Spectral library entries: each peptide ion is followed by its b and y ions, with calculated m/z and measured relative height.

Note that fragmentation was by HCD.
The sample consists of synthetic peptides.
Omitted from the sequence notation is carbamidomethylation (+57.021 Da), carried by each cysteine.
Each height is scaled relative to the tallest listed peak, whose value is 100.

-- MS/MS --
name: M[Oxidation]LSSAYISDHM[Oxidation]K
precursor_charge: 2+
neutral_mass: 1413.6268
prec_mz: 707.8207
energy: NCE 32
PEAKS
147.113 = 4 "y1"
261.127 = 100 "b2"
294.148 = 16 "y2"
348.159 = 28 "b3"
431.207 = 32 "y3"
435.191 = 2 "b4"
455.210 = 3 "y7++"
490.729 = 3 "y8++"
534.245 = 4 "y9++"
546.234 = 10 "y4"
577.761 = 10 "y10++"
633.266 = 40 "y5"
669.291 = 7 "b6"
746.350 = 31 "y6"
782.375 = 2 "b7"
909.413 = 35 "y7"
980.451 = 19 "y8"
1067.483 = 30 "y9"
1154.515 = 61 "y10"
1267.599 = 7 "y11"

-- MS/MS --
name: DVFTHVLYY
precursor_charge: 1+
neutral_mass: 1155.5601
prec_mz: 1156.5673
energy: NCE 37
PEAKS
215.103 = 56 "b2"
345.145 = 5 "y2"
362.171 = 35 "b3"
463.219 = 35 "b4"
600.278 = 100 "b5"
699.346 = 41 "b6"

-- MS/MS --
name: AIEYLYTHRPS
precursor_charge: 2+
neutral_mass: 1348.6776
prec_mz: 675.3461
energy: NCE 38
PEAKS
185.128 = 100 "b2"
203.103 = 14 "y2"
299.159 = 5 "y5++"
314.171 = 61 "b3"
359.204 = 20 "y3"
380.690 = 7 "y6++"
437.233 = 6 "y7++"
477.234 = 12 "b4"
496.263 = 30 "y4"
518.764 = 5 "y8++"
583.285 = 2 "y9++"
590.318 = 1 "b5"
597.310 = 53 "y5"
760.374 = 82 "y6"
873.458 = 46 "y7"
1036.521 = 35 "y8"
1165.564 = 33 "y9"

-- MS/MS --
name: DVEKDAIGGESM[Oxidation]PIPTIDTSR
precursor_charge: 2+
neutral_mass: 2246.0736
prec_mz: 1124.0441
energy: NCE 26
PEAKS
363.199 = 17 "y3"
478.226 = 17 "y4"
771.388 = 33 "b7"
789.410 = 100 "y7"
999.547 = 33 "y9"
1233.614 = 17 "y11"
1458.678 = 17 "b14"
1476.700 = 33 "y14"

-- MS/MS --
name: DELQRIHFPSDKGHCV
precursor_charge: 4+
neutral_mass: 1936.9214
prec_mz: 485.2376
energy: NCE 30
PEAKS
118.086 = 18 "y1"
245.077 = 51 "b2"
278.117 = 37 "y2"
300.650 = 7 "y5++"
321.664 = 4 "b5++"
358.161 = 4 "b3"
395.182 = 3 "y10+++"
415.176 = 3 "y3"
446.735 = 49 "b7++"
450.206 = 71 "y8++"
472.197 = 16 "y4"
484.910 = 12 "y12+++"
520.270 = 29 "b8++"
523.740 = 27 "y9++"
527.597 = 36 "y13+++"
554.278 = 30 "b14+++"
565.291 = 100 "y14+++"
592.269 = 10 "y10++"
600.292 = 11 "y5"
607.621 = 14 "b15+++"
608.305 = 18 "y15+++"
612.312 = 8 "b10++"
642.321 = 7 "b5"
669.826 = 11 "b11++"
715.319 = 4 "y6"
755.405 = 14 "b6"
762.384 = 4 "b13++"
802.351 = 12 "y7"
892.464 = 12 "b7"
899.404 = 37 "y8"
1039.532 = 4 "b8"

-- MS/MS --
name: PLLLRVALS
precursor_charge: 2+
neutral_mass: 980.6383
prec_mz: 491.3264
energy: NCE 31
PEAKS
106.050 = 6 "y1"
211.144 = 45 "b2"
219.134 = 6 "y2"
297.210 = 4 "b5++"
324.228 = 10 "b3"
346.745 = 6 "b6++"
382.263 = 33 "b7++"
438.805 = 11 "b8++"
545.341 = 8 "y5"
593.413 = 5 "b5"
658.425 = 30 "y6"
692.482 = 3 "b6"
763.519 = 24 "b7"
771.509 = 100 "y7"
876.603 = 8 "b8"
884.593 = 41 "y8"

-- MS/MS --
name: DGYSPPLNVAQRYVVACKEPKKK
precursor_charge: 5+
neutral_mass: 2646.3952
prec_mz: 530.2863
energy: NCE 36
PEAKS
147.113 = 100 "y1"
173.056 = 14 "b2"
250.681 = 2 "y4++"
275.208 = 26 "y2"
315.203 = 3 "y5++"
336.119 = 22 "b3"
363.215 = 3 "y9+++"
379.250 = 3 "y6++"
396.237 = 9 "y10+++"
403.303 = 3 "y3"
423.151 = 29 "b4"
494.784 = 17 "y8++"
500.355 = 43 "y4"
520.204 = 40 "b5"
544.318 = 12 "y9++"
545.312 = 16 "y13+++"
568.991 = 43 "y14+++"
593.852 = 3 "y10++"
602.014 = 28 "y15+++"
617.257 = 24 "b6"
629.398 = 12 "y5"
640.028 = 48 "y16+++"
677.723 = 14 "y17+++"
710.073 = 26 "y18+++"
730.341 = 5 "b7"
742.424 = 16 "y19+++"
757.493 = 9 "y6"
817.464 = 10 "y13++"
852.983 = 22 "y14++"
902.517 = 7 "y15++"
917.524 = 10 "y7"
959.538 = 10 "y16++"
988.561 = 9 "y8"

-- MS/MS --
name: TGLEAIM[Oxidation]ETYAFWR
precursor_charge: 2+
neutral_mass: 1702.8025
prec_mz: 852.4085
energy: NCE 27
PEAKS
159.076 = 8 "b2"
175.119 = 22 "y1"
272.160 = 30 "b3"
361.198 = 28 "y2"
401.203 = 23 "b4"
472.240 = 66 "b5"
508.267 = 31 "y3"
560.250 = 6 "y8++"
579.304 = 27 "y4"
585.324 = 20 "b6"
716.832 = 6 "y11++"
732.360 = 7 "b7"
742.367 = 27 "y5"
773.374 = 4 "y12++"
843.415 = 56 "y6"
861.402 = 6 "b8"
972.457 = 50 "y7"
1119.493 = 100 "y8"
1232.577 = 60 "y9"
1303.614 = 58 "y10"
1432.657 = 16 "y11"

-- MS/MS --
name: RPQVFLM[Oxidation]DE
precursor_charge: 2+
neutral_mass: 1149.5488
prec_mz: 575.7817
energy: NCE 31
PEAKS
148.060 = 21 "y1"
254.161 = 9 "b2"
263.087 = 56 "y2"
314.682 = 7 "b5++"
371.224 = 11 "b6++"
382.220 = 5 "b3"
410.123 = 30 "y3"
444.742 = 14 "b7++"
481.288 = 40 "b4"
502.255 = 7 "b8++"
523.207 = 9 "y4"
628.357 = 59 "b5"
741.441 = 100 "b6"
888.476 = 63 "b7"
1003.503 = 15 "b8"

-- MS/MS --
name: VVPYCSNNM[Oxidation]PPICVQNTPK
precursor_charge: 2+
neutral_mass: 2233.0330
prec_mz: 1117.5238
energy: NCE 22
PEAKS
244.166 = 5 "y2"
345.213 = 2 "y3"
459.256 = 3 "y4"
587.315 = 4 "y5"
619.291 = 2 "b5"
846.414 = 8 "y7"
888.397 = 4 "y15++"
934.409 = 1 "b8"
1018.455 = 100 "y17++"
1081.444 = 14 "b9"
1153.603 = 28 "y10"
1300.639 = 2 "y11"
1388.634 = 2 "b12"
1414.682 = 2 "y12"
1615.757 = 3 "y14"

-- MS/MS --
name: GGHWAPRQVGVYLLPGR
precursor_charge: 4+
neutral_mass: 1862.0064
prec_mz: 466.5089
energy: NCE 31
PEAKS
165.100 = 12 "y3++"
175.119 = 18 "y1"
221.642 = 1 "y4++"
232.140 = 8 "y2"
252.109 = 13 "b3"
329.193 = 100 "y3"
438.188 = 5 "b4"
442.277 = 22 "y4"
445.723 = 3 "b8++"
495.257 = 4 "b9++"
509.226 = 8 "b5"
523.768 = 31 "b10++"
555.361 = 11 "y5"
573.302 = 55 "b11++"
654.833 = 30 "b12++"
711.375 = 4 "b13++"
718.425 = 3 "y6"
1046.528 = 5 "b10"
1145.596 = 10 "b11"
1308.660 = 5 "b12"

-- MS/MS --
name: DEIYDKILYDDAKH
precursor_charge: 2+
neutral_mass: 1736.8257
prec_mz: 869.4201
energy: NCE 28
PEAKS
156.077 = 100 "y1"
245.077 = 35 "b2"
284.172 = 9 "y2"
355.209 = 9 "y3"
358.161 = 26 "b3"
470.236 = 7 "y4"
585.263 = 8 "y5"
690.843 = 12 "y11++"
747.385 = 14 "y12++"
748.326 = 13 "y6"
811.907 = 10 "y13++"
861.410 = 29 "y7"
877.430 = 24 "b7"
974.494 = 16 "y8"
990.514 = 14 "b8"
1102.589 = 14 "y9"
1153.578 = 7 "b9"
1217.616 = 11 "y10"
1380.679 = 13 "y11"
1582.764 = 14 "b13"

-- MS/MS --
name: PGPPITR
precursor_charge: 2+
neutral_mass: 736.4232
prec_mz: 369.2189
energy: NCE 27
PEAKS
155.081 = 21 "b2"
175.119 = 4 "y1"
243.655 = 9 "y4++"
252.134 = 2 "b3"
276.167 = 1 "y2"
292.182 = 100 "y5++"
320.692 = 2 "y6++"
389.251 = 3 "y3"
486.303 = 47 "y4"
583.356 = 28 "y5"
640.378 = 66 "y6"